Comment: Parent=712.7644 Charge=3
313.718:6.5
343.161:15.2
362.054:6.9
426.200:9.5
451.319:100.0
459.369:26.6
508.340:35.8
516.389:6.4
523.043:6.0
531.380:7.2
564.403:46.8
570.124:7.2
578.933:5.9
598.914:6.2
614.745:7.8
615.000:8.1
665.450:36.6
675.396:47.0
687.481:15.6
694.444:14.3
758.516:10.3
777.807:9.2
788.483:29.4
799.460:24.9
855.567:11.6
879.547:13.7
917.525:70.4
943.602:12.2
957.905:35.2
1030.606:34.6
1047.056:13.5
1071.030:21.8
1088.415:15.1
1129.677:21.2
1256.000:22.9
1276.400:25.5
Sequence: (tmtpro)-GEALLELVQDVTLK(tmtpro) (almost certain, 99%)
Modified residues: a TMTpro tag on the N-terminus and a TMTpro tag on K14; Formula: C84[13C]14H168N18[15N]4O29; Explained intensity: 53%; Bonds covered: 9 of 13; Source protein: Nesprin-1 (SYNE1, Q8NF91); Species: Homo sapiens
Assigned peaks: 451.319: y1, 564.403: y2, 665.450: y3, 879.547: y5, 675.396: b4, 788.483: b5, 917.525: b6, 1030.606: b7, 1129.677: b8, 343.161: internal VQD

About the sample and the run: organism=Homo sapiens. Conditions of this sample: run type: fraction series; extract: whole proteome (no phospho-enrichment); tmt channels: vehicle (DMSO) or ALK inhibitor (AL1), monoculture or coculture with fibroblasts, 4 replicates each; fraction: 19. Protease: trypsin. Analysis was carried out on Q Exactive.